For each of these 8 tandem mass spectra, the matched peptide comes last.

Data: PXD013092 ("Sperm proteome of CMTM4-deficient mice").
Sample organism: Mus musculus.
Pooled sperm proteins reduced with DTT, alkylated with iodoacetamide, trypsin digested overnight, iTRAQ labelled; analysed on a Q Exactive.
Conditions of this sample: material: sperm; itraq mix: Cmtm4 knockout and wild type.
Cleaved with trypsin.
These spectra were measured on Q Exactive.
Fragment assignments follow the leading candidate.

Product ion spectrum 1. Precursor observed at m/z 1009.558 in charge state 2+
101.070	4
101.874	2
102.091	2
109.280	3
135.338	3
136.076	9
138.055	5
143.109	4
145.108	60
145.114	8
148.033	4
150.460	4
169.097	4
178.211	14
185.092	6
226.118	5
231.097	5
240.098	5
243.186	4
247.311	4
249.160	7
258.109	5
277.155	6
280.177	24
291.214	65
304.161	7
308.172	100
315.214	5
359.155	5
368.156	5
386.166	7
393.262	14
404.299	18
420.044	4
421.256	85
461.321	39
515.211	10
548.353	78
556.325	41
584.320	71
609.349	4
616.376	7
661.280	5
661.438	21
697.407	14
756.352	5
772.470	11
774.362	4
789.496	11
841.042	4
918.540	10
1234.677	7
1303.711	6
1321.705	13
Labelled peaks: y1 +K[iTRAQ4plex] at 291.214 | y2 +L at 404.299 | y3 +G at 461.321 | y4 +S at 548.353 | y5 +I at 661.438 | y6 +Q at 789.496 | y7 +E at 918.540 | y11 at 1234.677 | y12 +S at 1321.705 | b1 +[iTRAQ4plex]-Y at 308.172 | b2 +I at 421.256 | b3 +Y at 584.320 | b4 +I at 697.407 | y6-NH3 at 772.470 | y12-H2O at 1303.711 | a1 at 280.177 | a2 at 393.262 | a3 at 556.325 | internal TE at 231.097 | internal EQ-H2O at 240.098 | internal IY-CO at 249.160 | internal EQ at 258.109 | internal IY at 277.155 | internal TEQ at 359.155 | imm(Q) at 101.070 | imm(Y) at 136.076 | cleaved tag at 145.108
Top hit: [iTRAQ4plex]-YIYISGGTTEQISGLK[iTRAQ4plex]
Confidence: 0.99
Calculated monoisotopic mass: 2017.0975 Da; Protein match: Calicin (Ccin, Q8CDE2)

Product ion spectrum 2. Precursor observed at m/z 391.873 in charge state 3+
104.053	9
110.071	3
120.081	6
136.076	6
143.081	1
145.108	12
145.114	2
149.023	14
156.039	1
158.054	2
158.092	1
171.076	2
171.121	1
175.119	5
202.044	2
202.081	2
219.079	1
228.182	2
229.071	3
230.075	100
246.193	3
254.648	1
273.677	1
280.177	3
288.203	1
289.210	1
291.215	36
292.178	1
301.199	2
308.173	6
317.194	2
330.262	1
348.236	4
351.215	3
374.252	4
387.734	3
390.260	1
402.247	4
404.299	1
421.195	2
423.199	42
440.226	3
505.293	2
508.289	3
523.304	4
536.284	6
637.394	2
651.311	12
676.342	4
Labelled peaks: y1 +K[iTRAQ4plex] at 291.215 | y3 +MT at 523.304 | b1 +[iTRAQ4plex]-Y at 308.173 | b2 +D at 423.199 | b3 +I at 536.284 | b4 +D at 651.311 | y2-H2O at 374.252 | y3-H2O at 505.293 | a1 at 280.177 | a3 at 508.289 | imm(M) at 104.053 | imm(Y) at 136.076 | cleaved tag at 145.108
Top hit: [iTRAQ4plex]-YDIDMTK[iTRAQ4plex]
Confidence: 0.95
Calculated monoisotopic mass: 1172.5991 Da; Protein match: NADH dehydrogenase [ubiquinone] iron-sulfur protein 8, mitochondrial (Ndufs8, Q8K3J1)

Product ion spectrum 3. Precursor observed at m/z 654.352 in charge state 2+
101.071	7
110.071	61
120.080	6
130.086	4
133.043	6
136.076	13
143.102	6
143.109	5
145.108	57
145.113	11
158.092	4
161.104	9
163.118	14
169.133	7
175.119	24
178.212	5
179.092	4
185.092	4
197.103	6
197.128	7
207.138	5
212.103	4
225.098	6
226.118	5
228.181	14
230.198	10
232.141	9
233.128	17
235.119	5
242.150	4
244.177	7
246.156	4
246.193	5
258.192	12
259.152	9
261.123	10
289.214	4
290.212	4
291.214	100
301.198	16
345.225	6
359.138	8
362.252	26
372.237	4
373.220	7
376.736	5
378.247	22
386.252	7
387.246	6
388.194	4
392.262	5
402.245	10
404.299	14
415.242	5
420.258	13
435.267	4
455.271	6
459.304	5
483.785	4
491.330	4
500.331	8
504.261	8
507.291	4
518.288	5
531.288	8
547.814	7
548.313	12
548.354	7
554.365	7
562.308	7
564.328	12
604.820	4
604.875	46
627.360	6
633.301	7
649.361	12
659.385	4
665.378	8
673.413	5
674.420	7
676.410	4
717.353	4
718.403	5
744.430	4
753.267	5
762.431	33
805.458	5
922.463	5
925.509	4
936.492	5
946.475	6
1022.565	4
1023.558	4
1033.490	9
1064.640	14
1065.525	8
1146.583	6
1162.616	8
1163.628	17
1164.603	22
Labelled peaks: y1 +K[iTRAQ4plex] at 291.214 | y2 +I at 404.299 | y3 +C[Carbamidomethyl] at 564.328 | y4 +T at 665.378 | y5 +P at 762.431 | y6 +C[Carbamidomethyl] at 922.463 | b1 +[iTRAQ4plex]-L at 258.192 | b2 +Q at 386.252 | y7-NH3 at 1033.490 | a1 at 230.198 | a3 at 518.288 | internal C[Carbamidomethyl]PT at 359.138 | imm(Q) at 101.071 | imm(C(cam)) at 133.043 | cleaved tag at 145.108
Top hit: [iTRAQ4plex]-LQC[Carbamidomethyl]PTC[Carbamidomethyl]IK[iTRAQ4plex]
Confidence: 0.90
Calculated monoisotopic mass: 1306.6981 Da; Protein match: Methionine aminopeptidase 1 (Metap1, Q8BP48)

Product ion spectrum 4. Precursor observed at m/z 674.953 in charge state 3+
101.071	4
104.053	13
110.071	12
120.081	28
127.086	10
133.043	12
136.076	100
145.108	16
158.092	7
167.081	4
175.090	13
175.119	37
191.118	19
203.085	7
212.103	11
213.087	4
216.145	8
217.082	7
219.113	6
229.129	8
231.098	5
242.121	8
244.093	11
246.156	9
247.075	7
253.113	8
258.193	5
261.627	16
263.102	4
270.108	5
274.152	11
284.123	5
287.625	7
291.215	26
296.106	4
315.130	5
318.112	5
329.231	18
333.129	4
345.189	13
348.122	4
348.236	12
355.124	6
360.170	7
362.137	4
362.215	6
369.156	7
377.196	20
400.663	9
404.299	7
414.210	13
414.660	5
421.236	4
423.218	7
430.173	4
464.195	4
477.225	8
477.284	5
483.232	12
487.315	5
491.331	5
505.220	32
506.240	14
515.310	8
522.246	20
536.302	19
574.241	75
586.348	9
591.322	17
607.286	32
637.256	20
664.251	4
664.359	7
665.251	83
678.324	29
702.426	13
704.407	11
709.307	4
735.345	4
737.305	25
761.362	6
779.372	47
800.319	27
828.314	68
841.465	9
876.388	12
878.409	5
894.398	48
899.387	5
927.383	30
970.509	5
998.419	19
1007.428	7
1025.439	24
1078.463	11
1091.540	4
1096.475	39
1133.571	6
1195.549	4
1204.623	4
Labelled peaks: y1 +R at 175.119 | y2 +A at 246.156 | y3 +M at 377.196 | y4 +E at 506.240 | y5 +T at 607.286 | y6 +A at 678.324 | y7 +T at 779.372 | y8 +D at 894.398 | y9 +M at 1025.439 | y10 +A at 1096.475 | y11 +V at 1195.549 | b1 +[iTRAQ4plex]-E at 274.152 | b2 +A at 345.189 | b3 +C[Carbamidomethyl] at 505.220 | b4 +C[Carbamidomethyl] at 665.251 | b5 +Y at 828.314 | b6 +V at 927.383 | b7 +A at 998.419 | y1-NH3 at 158.092 | y2-NH3 at 229.129 | y3-NH3 at 360.170 | y7-H2O at 761.362 | y8-H2O at 876.388 | y9-H2O at 1007.428 | y10-H2O at 1078.463 | a3 at 477.225 | a4 at 637.256 | a5 at 800.319 | a6 at 899.387 | internal AM-CO at 175.090 | internal AM at 203.085 | internal TE-H2O at 213.087 | internal DT at 217.082 | internal TE at 231.098 | internal MD at 247.075 | internal AMD at 318.112 | internal MDT at 348.122 | internal TEM at 362.137 | imm(M) at 104.053 | imm(C(cam)) at 133.043 | imm(Y) at 136.076 | cleaved tag at 145.108
Top hit: [iTRAQ4plex]-EAC[Carbamidomethyl]C[Carbamidomethyl]YVAMDTATEMAR
Confidence: 0.99
Calculated monoisotopic mass: 2021.8437 Da; Protein match: Actin-like 11 (Actl11, Q9D5V1)

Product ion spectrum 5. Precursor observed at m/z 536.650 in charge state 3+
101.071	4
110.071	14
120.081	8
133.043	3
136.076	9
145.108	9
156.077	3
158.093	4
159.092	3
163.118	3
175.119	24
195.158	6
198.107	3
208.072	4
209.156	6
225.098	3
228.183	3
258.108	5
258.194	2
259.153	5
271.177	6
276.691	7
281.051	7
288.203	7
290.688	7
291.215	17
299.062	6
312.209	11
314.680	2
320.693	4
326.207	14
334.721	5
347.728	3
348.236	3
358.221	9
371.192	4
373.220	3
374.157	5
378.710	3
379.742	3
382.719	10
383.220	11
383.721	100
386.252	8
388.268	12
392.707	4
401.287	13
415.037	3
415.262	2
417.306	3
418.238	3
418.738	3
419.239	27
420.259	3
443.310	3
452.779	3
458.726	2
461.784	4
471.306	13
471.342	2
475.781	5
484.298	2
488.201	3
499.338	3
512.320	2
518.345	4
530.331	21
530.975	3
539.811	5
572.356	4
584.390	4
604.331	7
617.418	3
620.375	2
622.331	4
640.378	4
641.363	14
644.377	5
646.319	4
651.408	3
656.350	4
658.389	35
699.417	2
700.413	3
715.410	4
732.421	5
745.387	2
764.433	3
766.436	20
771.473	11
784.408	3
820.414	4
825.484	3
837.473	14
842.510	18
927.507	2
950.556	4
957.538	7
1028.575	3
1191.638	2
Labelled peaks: y1 +R at 175.119 | y2 +I at 288.203 | y3 +I at 401.287 | y4 +E at 530.331 | y5 +Q at 658.389 | y6 +L at 771.473 | y7 +A at 842.510 | y8 +D at 957.538 | y9 +A at 1028.575 | y10 +Y at 1191.638 | b1 +[iTRAQ4plex]-K[iTRAQ4plex] at 417.306 | b1++ at 209.156 | b2++ +Y at 290.688 | b3 +A at 651.408 | b3++ at 326.207 | b4 +D at 766.436 | b4++ at 383.721 | b5 +A at 837.473 | b5++ at 419.239 | b6 +L at 950.556 | b6++ at 475.781 | b7++ +Q at 539.811 | b8++ +E at 604.331 | y1-NH3 at 158.093 | y2-NH3 at 271.177 | y4-H2O at 512.320 | y5-H2O at 640.378 | y5-NH3 at 641.363 | y5-H2O++ at 320.693 | y7-NH3 at 825.484 | precursor-NH3+++ at 530.975 | internal QE at 258.108 | internal LQE at 371.192 | imm(Q) at 101.071 | imm(Y) at 136.076 | cleaved tag at 145.108
Top hit: [iTRAQ4plex]-K[iTRAQ4plex]YADALQEIIR
Confidence: 0.99
Calculated monoisotopic mass: 1606.9286 Da; Protein match: Sulfide:quinone oxidoreductase, mitochondrial (Sqor, Q9R112)

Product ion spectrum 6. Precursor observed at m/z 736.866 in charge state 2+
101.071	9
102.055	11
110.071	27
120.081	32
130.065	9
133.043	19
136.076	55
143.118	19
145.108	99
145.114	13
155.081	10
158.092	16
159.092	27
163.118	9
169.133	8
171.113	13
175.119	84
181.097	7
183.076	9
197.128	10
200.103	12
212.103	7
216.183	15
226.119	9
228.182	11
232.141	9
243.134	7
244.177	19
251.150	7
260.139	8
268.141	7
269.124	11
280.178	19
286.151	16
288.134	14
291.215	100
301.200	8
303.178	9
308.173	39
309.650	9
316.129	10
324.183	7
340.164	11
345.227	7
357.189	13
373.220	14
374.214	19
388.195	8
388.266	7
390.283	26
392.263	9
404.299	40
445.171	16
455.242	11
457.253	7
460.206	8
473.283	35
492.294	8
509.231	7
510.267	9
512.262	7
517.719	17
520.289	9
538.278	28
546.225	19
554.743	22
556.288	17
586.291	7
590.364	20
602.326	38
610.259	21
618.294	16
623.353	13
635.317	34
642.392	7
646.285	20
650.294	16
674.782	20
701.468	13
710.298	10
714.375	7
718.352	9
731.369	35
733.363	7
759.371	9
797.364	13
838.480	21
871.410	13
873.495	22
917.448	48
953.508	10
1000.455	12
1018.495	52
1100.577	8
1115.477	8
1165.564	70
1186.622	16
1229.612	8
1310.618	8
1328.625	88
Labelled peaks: y1 +R at 175.119 | y2 +Q at 303.178 | y3 +A at 374.214 | y4 +V at 473.283 | y5 +E at 602.326 | y6 +E at 731.369 | y7 +W at 917.448 | y8 +T at 1018.495 | y9 +F at 1165.564 | b1 +[iTRAQ4plex]-Y at 308.173 | b2 +F at 455.242 | b3 +T at 556.288 | b5 +WE at 871.410 | b6 +E at 1000.455 | y1-NH3 at 158.092 | y2-NH3 at 286.151 | y3-NH3 at 357.189 | b3-H2O at 538.278 | a1 at 280.178 | internal WEE at 445.171 | imm(Q) at 101.071 | imm(E) at 102.055 | imm(F) at 120.081 | imm(Y) at 136.076 | imm(W) at 159.092 | cleaved tag at 145.108
Top hit: [iTRAQ4plex]-YFTWEEVAQR
Confidence: 0.99
Calculated monoisotopic mass: 1471.7218 Da; Protein match: Acyl-CoA (8-3)-desaturase (Fads1, Q920L1)

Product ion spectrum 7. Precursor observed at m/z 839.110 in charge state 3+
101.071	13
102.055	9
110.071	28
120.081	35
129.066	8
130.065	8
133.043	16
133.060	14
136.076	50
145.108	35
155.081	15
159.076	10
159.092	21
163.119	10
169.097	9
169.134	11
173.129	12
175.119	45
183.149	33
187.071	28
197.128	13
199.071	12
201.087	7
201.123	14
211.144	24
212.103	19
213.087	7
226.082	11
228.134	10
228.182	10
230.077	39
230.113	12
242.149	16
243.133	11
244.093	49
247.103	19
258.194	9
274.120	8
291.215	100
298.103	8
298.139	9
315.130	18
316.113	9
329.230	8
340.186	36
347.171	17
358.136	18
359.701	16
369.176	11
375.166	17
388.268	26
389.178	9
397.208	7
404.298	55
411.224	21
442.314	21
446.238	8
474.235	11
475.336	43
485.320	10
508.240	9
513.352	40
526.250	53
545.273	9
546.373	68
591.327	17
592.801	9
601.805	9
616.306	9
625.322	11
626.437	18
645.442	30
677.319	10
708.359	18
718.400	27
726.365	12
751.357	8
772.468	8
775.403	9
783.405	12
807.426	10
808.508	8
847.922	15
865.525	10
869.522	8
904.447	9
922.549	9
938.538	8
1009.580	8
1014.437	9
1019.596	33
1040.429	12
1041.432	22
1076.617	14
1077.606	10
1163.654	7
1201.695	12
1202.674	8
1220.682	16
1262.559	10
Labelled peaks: y1 +R at 175.119 | y5 at 677.319 | y7 +NL at 904.447 | y10 +NED at 1262.559 | b1 +[iTRAQ4plex]-L at 258.194 | b2 +A at 329.230 | b3 +I at 442.314 | b4 +A at 513.352 | b5 +L at 626.437 | b7 +QD at 869.522 | b8-H2O at 938.538 | b9-H2O at 1009.580 | imm(Q) at 101.071 | imm(E) at 102.055 | imm(H) at 110.071 | imm(F) at 120.081 | cleaved tag at 145.108
Top hit: [iTRAQ4plex]-LAIALQDSAIINEDNLSMFHR
Confidence: 0.90
Calculated monoisotopic mass: 2514.3022 Da; Protein match: Protein EFR3 homolog A (Efr3a, Q8BG67)

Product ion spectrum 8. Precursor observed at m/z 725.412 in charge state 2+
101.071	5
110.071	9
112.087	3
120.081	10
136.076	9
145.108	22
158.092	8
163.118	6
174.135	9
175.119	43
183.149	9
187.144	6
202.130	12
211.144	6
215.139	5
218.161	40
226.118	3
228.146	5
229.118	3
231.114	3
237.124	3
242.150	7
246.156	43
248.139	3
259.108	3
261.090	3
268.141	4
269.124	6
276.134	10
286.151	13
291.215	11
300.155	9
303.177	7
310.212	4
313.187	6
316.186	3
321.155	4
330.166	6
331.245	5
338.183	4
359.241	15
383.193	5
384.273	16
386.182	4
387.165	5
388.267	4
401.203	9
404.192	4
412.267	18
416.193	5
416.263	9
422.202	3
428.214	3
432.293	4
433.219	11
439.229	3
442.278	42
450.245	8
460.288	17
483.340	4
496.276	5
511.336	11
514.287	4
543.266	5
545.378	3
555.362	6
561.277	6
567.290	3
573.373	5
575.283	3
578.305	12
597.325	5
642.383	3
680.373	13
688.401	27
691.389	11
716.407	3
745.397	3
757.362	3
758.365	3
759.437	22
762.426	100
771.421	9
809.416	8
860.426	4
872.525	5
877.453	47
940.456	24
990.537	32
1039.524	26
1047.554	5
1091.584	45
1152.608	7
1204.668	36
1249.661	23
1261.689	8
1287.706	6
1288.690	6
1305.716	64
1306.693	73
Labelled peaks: y1 +R at 175.119 | y2 +Q at 303.177 | y3 +F at 450.245 | y4 +Q at 578.305 | y5 +I at 691.389 | y6 +A at 762.426 | y7 +D at 877.453 | y7++ at 439.229 | y8 +I at 990.537 | y9 +T at 1091.584 | y10 +L at 1204.668 | b1 +[iTRAQ4plex]-T at 246.156 | b2 +L at 359.241 | b3 +T at 460.288 | b4 +I at 573.373 | b5 +D at 688.401 | b6 +A at 759.437 | b7 +I at 872.525 | y1-NH3 at 158.092 | y2-NH3 at 286.151 | y3-NH3 at 433.219 | y4-NH3 at 561.277 | y6-NH3 at 745.397 | y7-NH3 at 860.426 | b3-H2O at 442.278 | b4-H2O at 555.362 | a1 at 218.161 | a2 at 331.245 | a3 at 432.293 | a4 at 545.378 | precursor-H2O++ at 716.407 | internal LT-CO at 187.144 | internal LT at 215.139 | internal ID at 229.118 | internal IQ at 242.150 | internal QF-CO at 248.139 | internal QF at 276.134 | internal IDA at 300.155 | internal AIQ at 313.187 | internal TID at 330.166 | internal TIDA at 401.203 | internal QFQ at 404.192 | internal DAIQ at 428.214 | imm(Q) at 101.071 | imm(R-NH3) at 112.087 | imm(F) at 120.081 | cleaved tag at 145.108
Top hit: [iTRAQ4plex]-TLTIDAIQFQR
Confidence: 0.99
Calculated monoisotopic mass: 1448.8109 Da; Protein match: Carnitine O-palmitoyltransferase 2, mitochondrial (Cpt2, P52825)